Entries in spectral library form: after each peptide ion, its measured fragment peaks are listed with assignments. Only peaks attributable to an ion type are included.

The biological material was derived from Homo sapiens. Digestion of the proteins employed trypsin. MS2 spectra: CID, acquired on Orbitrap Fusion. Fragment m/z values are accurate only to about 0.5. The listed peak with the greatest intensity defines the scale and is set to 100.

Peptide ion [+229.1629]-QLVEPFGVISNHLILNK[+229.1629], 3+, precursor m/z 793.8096
376.33=24 [y1]
490.24=30 [y2]
570.35=12 [b3]
584.46=11 [y8²⁺]
603.45=45 [y3]
604.40=22 [y3 iso1]
699.42=22 [b4]
700.41=12 [b4 iso1]
716.43=67 [y4]
719.11=14 [y11²⁺]
776.10=72 [b12²⁺]
829.59=31 [y5]
830.48=14 [y5 iso1]
832.81=72 [b13²⁺]
841.10=30 [y13²⁺]
889.32=100 [b14²⁺]
943.51=17 [b6]
945.65=14 [b15²⁺]
1000.62=17 [b7]
1081.60=11 [b8-H2O]
1099.66=18 [b8]
1413.84=18 [b11]
ID confidence: 99%

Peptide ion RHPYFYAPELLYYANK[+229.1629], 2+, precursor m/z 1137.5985
376.18=20 [y1]
490.44=14 [y2]
561.22=59 [y3]
724.36=66 [y4]
725.44=27 [y4 iso1]
864.43=16 [b6]
887.56=77 [y5]
888.48=19 [y5 iso1]
918.44=14 [b7-NH3]
935.53=52 [b7]
1032.38=15 [b8]
1059.88=66 [y15²⁺]
1113.79=67 [y7]
1129.04=38 [parent-H2O²⁺]
1161.65=61 [b9]
1162.56=48 [b9 iso1]
1339.90=100 [y9]
1340.98=95 [y9 iso1]
1387.76=25 [b11]
1410.82=21 [y10]
1550.98=45 [b12]
1551.97=45 [b12 iso1]
1573.99=30 [y11]
1575.01=16 [y11 iso1]
1980.96=16 [y14]
ID confidence: 99%

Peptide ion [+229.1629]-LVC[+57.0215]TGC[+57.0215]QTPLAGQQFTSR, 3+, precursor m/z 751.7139
262.12=3 [y2]
363.15=9 [y3]
510.28=12 [y4]
552.72=35 [y10²⁺]
575.33=100 [b8²⁺]
603.41=8 [y11²⁺]
638.31=11 [y5]
680.48=20 [b10²⁺]
715.99=30 [b11²⁺]
745.75=16 [parent-H2O³⁺]
766.50=6 [y6]
823.42=42 [y7]
824.47=9 [y7 iso1]
872.56=18 [b14²⁺]
894.48=15 [y8]
895.42=5 [y8 iso1]
920.63=4 [b6]
946.11=31 [b15²⁺]
996.66=13 [b16²⁺]
1007.55=3 [y9]
1048.53=6 [b7]
1049.54=3 [b7 iso1]
1104.63=49 [y10]
1105.64=11 [y10 iso1]
1149.65=34 [b8]
1150.66=11 [b8 iso1]
1205.70=4 [y11]
ID confidence: 99%